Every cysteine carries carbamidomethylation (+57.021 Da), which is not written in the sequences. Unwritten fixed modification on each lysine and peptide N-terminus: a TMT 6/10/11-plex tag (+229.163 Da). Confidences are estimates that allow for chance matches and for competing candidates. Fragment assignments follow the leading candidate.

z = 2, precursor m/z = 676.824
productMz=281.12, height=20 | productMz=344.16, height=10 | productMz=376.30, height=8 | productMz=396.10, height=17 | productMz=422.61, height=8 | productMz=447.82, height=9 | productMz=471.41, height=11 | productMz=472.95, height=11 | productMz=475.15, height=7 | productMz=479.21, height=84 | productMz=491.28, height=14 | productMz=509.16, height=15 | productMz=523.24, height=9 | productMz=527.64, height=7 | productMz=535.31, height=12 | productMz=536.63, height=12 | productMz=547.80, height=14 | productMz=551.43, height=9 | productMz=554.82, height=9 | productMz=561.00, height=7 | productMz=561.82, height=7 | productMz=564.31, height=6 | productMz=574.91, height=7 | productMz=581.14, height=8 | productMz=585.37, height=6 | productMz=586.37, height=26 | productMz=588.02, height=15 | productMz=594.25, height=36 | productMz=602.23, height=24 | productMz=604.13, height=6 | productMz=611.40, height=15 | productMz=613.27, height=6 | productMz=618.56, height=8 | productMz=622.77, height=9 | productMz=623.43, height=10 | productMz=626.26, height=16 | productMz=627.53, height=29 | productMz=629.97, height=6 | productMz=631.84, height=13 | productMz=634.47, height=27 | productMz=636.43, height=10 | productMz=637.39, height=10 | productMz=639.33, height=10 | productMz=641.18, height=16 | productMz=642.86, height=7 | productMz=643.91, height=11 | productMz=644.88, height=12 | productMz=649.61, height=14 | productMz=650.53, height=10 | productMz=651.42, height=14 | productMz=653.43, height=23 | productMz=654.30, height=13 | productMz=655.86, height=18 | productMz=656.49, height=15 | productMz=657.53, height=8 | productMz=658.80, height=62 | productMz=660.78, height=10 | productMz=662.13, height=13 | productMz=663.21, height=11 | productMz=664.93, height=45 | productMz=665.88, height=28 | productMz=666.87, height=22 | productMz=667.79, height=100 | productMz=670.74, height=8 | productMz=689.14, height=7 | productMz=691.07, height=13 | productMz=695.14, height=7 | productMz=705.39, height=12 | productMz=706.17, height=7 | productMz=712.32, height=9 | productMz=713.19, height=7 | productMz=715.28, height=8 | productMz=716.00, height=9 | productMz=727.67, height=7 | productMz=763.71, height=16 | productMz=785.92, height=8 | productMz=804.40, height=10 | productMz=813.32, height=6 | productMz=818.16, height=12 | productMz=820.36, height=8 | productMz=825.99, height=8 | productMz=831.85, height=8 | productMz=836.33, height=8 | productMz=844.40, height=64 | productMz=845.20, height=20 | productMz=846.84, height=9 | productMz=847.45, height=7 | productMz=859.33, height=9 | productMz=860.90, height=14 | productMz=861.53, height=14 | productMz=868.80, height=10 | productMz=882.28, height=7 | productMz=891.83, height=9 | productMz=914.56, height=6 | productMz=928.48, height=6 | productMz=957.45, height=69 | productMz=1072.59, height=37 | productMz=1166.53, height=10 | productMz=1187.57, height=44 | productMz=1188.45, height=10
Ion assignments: 281.12 y2 | 396.10 y3 | 471.41 b3 | 509.16 y4 | 586.37 b4 | 667.79 parent-H2O++ | 715.28 b5 | 844.40 b6 | 882.28 y7 | 957.45 b7 | 1072.59 b8 | 1187.57 b9 | 1188.45 b9 isotope
Shortlist:
1) IGADEEIDDF - confident
Mods: only the fixed ones
Theoretical neutral mass: 1351.6346 Da
Cleavages seen: 7 of 9
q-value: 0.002
Protein: Peptidyl-prolyl cis-trans isomerase (Ppil4, D4AEG3)
Residues: 191-200
Species: Rattus norvegicus
Precursor neutral mass: 1351.633 Da
Cleavage: one end was not made by the enzyme
Stretches of unproven order: I1-A3

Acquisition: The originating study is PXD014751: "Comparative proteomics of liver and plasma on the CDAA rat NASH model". Organism(s): Rattus norvegicus. Experimental condition: strain: Han Wistar (RjHan:WI); time: 12 weeks on diet; diet: CDAA and CSAA animals mixed in one TMT plex. The protease here was trypsin. Note that the data were acquired on Orbitrap Fusion Lumos with CID fragmentation. Fragment m/z values are accurate only to about 0.5.